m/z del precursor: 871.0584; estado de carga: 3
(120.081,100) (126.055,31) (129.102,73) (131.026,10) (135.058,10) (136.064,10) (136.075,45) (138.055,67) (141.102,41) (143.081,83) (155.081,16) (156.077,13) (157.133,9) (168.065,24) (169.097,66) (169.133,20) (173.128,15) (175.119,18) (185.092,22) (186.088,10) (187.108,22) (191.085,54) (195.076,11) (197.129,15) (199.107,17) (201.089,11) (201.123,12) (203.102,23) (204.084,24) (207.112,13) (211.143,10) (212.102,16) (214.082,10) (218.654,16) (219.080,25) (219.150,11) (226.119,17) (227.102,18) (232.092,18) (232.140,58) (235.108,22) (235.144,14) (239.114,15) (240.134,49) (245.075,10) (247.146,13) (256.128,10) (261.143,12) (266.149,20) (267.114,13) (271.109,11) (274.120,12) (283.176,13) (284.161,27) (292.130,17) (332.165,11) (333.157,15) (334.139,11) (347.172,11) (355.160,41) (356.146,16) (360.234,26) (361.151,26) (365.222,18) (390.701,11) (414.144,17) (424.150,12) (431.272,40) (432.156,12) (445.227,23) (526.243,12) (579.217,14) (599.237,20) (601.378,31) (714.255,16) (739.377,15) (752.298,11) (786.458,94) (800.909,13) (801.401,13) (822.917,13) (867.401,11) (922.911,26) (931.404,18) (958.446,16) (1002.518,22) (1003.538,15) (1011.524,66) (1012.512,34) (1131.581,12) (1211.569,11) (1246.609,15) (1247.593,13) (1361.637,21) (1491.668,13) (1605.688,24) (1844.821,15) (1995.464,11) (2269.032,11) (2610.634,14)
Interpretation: SMSGSFVAPAADEDDETN(deam)GQGIAKGR
Conf.: 98%
Mods: deamidation on N18; Formula: C106H167N31O44S; Calculated mass: 2610.1504 Da; Precursor error: +1.1 ppm; Explained intensity: 35%; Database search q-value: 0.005; Observed mass: 2610.153 Da
Ions assigned:
| m/z | ion |
|---|---|
| 175.119 | y1 +R |
| 232.140 | y2 +G |
| 360.234 | y3 +K |
| 431.272 | y4 +A |
| 601.378 | y6 +GI |
| 365.222 | y7++ +Q |
| 786.458 | y8 +G |
| 1002.518 | y10 +TN(deam) |
| 1131.581 | y11 +E |
| 1246.609 | y12 +D |
| 1361.637 | y13 +D |
| 1605.688 | y15 +DE |
| 1844.821 | y18 +PAA |
| 922.911 | y18++ |
| 958.446 | y19++ +A |
| 219.080 | b2 +SM |
| 432.156 | b5-H2O |
| 579.217 | b6-H2O |
| 191.085 | a2 |
| 214.082 | internal SGS-H2O |
| 232.092 | internal SGS |
| 240.134 | internal APA |
| 274.120 | internal GSF-H2O |
| 292.130 | internal GSF |
| 355.160 | internal PAAD |
| 120.081 | imm F |

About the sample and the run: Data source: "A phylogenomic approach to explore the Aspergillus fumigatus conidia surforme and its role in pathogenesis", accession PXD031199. Sample details: material: conidial surface peptides (trypsin shaving); medium: potato dextrose agar. The sample was digested using trypsin. Mass spectrometer: Q Exactive HF.